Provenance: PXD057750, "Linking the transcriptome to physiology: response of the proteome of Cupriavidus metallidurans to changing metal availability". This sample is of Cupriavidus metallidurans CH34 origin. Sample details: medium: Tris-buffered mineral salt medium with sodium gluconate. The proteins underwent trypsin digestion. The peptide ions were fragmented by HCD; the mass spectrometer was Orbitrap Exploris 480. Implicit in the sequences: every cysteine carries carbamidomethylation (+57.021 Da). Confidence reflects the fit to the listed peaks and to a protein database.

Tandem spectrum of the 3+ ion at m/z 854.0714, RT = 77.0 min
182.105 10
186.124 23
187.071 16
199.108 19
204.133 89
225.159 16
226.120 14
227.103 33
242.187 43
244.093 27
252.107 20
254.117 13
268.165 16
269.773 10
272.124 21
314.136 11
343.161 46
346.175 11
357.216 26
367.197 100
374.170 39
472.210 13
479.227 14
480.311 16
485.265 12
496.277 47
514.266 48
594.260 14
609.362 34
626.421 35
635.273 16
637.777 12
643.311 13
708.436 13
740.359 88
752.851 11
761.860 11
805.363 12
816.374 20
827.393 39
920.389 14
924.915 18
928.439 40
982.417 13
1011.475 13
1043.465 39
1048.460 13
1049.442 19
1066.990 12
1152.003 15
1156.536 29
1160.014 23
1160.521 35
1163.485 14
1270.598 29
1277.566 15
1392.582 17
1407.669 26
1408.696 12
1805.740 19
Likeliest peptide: LKDAGLDYYNHNLDTSPEFYGK
How sure: 99%
Explained intensity: 66%
Backbone bonds with an ion: 16 of 21
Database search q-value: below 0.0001
Protein's organism: Cupriavidus metallidurans
Neutral mass: 2559.192 Da
Peak assignments:
182.105 10 unassigned
186.124 23 y2-H2O+
187.071 16 internal-DA
199.108 19 internal-PE-CO
204.133 89 y2+
225.159 16 b2-NH3+
226.120 14 unassigned
227.103 33 internal-PE
242.187 43 b2+
244.093 27 internal-DAG
252.107 20 internal-NH
254.117 13 unassigned
268.165 16 unassigned
269.773 10 unassigned
272.124 21 unassigned
314.136 11 internal-SPE
343.161 46 internal-NLD
346.175 11 unassigned
357.216 26 b3+
367.197 100 y3+
374.170 39 internal-PEF
472.210 13 unassigned
479.227 14 unassigned
480.311 16 unassigned
485.265 12 b5+
496.277 47 unassigned
514.266 48 y4+
594.260 14 internal-PEFYG
609.362 34 unassigned
626.421 35 unassigned
635.273 16 unassigned
637.777 12 unassigned
643.311 13 y5+
708.436 13 unassigned
740.359 88 y6+
752.851 11 y13-NH3++
761.860 11 unassigned
805.363 12 unassigned
816.374 20 y21+++
827.393 39 y7+
920.389 14 unassigned
924.915 18 unassigned
928.439 40 y8+
982.417 13 unassigned
1011.475 13 unassigned
1043.465 39 y9+
1048.460 13 unassigned
1049.442 19 unassigned
1066.990 12 y18++
1152.003 15 unassigned
1156.536 29 y10+
1160.014 23 y20++
1160.521 35 y20++ isotope
1163.485 14 unassigned
1270.598 29 y11+
1277.566 15 unassigned
1392.582 17 unassigned
1407.669 26 y12+
1408.696 12 unassigned
1805.740 19 unassigned